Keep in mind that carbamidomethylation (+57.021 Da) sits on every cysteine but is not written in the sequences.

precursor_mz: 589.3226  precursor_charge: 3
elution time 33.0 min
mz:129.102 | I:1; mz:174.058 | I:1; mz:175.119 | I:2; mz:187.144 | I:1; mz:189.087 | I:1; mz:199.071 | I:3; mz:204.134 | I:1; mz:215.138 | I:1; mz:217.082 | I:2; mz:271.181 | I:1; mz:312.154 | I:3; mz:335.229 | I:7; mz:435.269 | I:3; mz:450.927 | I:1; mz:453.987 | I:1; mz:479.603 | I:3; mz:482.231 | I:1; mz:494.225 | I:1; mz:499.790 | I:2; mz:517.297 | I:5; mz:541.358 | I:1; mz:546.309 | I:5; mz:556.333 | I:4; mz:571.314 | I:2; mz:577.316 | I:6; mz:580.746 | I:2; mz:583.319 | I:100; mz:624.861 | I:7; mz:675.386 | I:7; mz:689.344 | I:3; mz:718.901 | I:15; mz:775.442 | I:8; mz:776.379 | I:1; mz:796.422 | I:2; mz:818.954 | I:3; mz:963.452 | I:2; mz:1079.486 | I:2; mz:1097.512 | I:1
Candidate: Q[+0.9840]SLSTHLEAEKPLRR - firm, 99%
Monoisotopic mass: 1764.9482 Da
Mass error: -1.3 ppm
Protein match: bMERB domain-containing protein 1 (BMERB1, Q96MC5)
Species: Homo sapiens
Observed mass: 1764.946 Da
Labelled peaks: y1 = 175.12 | a2 = 189.09 | b2-18 = 199.07 | b2 = 217.08 | y4^2 = 271.18 | b3-18 = 312.15 | y5^2 = 335.23 | y7^2 = 435.27 | y12^3 = 479.60 | y8^2 = 499.79 | y13^3 = 517.30 | y4 = 541.36 | y14^3 = 546.31 | y9^2 = 556.33 | prec-18^3 = 583.32 | y10^2 = 624.86 | y11^2 = 675.39 | y12^2 = 718.90 | y13^2 = 775.44 | b14^2 = 796.42 | y14^2 = 818.95 | b10 = 1097.51

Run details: The sample was sourced from Homo sapiens. Proteins were subjected to digestion with trypsin. Dissociation method: HCD.